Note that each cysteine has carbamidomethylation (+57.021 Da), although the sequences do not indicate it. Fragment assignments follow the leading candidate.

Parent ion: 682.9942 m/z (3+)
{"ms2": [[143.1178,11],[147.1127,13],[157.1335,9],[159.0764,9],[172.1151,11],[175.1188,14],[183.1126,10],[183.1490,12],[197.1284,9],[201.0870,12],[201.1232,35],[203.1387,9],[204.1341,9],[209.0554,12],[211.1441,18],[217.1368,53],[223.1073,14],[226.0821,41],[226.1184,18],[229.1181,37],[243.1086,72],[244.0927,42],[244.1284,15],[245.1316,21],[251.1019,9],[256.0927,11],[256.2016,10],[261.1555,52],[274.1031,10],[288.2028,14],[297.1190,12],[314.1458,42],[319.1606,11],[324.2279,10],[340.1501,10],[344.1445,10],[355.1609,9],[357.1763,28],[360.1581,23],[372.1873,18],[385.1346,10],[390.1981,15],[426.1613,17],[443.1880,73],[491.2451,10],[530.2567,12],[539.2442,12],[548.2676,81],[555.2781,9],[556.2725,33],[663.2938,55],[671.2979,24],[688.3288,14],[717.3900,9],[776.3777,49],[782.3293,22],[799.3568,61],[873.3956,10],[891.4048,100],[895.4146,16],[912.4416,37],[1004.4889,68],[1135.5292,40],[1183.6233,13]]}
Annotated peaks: 147.1127 y1 +K; 261.1555 y2 +N; 390.1981 y3 +E; 491.2451 y4 +T; 548.2676 y5 +G; 663.2938 y6 +D; 776.3777 y7 +L; 891.4048 y8 +D; 1004.4889 y9 +I; 1135.5292 y10 +M; 243.1086 b2 +NQ; 314.1458 b3 +A; 443.1880 b4 +E; 556.2725 b5 +I; 671.2979 b6 +D; 799.3568 b7 +Q; 912.4416 b8 +I; 244.1284 y2-NH3; 372.1873 y3-H2O; 530.2567 y5-H2O; 873.3956 y8-H2O; 226.0821 b2-NH3; 297.1190 b3-NH3; 426.1613 b4-NH3; 539.2442 b5-NH3; 782.3293 b7-NH3; 895.4146 b8-NH3; 159.0764 int. GT; 201.0870 int. AE; 201.1232 int. ID-CO; 217.1368 int. IM-CO; 229.1181 int. ID; 244.0927 int. DQ; 245.1316 int. IM; 256.0927 int. DGT-H2O; 274.1031 int. DGT; 344.1445 int. DLD; 357.1763 int. IDQ; 360.1581 int. MID
Peptide: NQAEIDQIMIDLDGTENK
How sure: 0.99
Other possibilities: nothing close
Modifications: none; Share of listed intensity explained: 82%; Bond coverage: 16 of 17; Protein: Enolase (eno, B6EKL8); Precursor neutral mass: 2045.961 Da; Residues whose order the peaks leave open: N1-Q2

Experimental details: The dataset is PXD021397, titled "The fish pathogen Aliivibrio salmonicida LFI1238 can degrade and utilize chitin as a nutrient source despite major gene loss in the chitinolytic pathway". Sample origin: Aliivibrio salmonicida LFI1238. Recorded for this sample: strain: LFI1238; medium: minimal medium with 1% beta-chitin as sole carbon source; time: mid-exponential phase. Peptides were generated by digestion with trypsin. MS/MS on Q Exactive, fragmentation by HCD.